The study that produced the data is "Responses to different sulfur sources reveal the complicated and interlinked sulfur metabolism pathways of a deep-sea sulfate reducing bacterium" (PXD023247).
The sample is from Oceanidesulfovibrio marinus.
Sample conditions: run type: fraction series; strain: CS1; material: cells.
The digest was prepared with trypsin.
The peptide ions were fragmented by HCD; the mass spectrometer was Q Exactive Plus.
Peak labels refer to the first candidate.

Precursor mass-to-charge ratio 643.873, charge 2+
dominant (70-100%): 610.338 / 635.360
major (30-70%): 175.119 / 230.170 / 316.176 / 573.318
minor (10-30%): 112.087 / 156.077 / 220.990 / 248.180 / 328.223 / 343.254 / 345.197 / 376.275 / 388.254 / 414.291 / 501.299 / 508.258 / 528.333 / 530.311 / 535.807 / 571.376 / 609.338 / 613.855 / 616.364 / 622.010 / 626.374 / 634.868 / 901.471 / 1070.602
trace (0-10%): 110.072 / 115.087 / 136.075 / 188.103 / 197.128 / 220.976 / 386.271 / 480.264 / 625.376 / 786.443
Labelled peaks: precursor-NH3²⁺ = 635.360; intact tag = 230.170; y1 = 175.119; precursor-H2O²⁺ = 634.868; b2 = 501.299; imm. R-NH3 = 112.087; y8 = 901.471; y7 = 786.443; b1 = 386.271
Best candidate: [TMT6plex]-RDELGQLAR [highly likely]
PTMs: a TMT 6/10/11-plex tag on the N-terminus
Chemical formula: C51[13C]4H96N17[15N]O17
Bond coverage: 3 of 8
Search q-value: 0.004
Order not fixed by the main ion series: E3-A8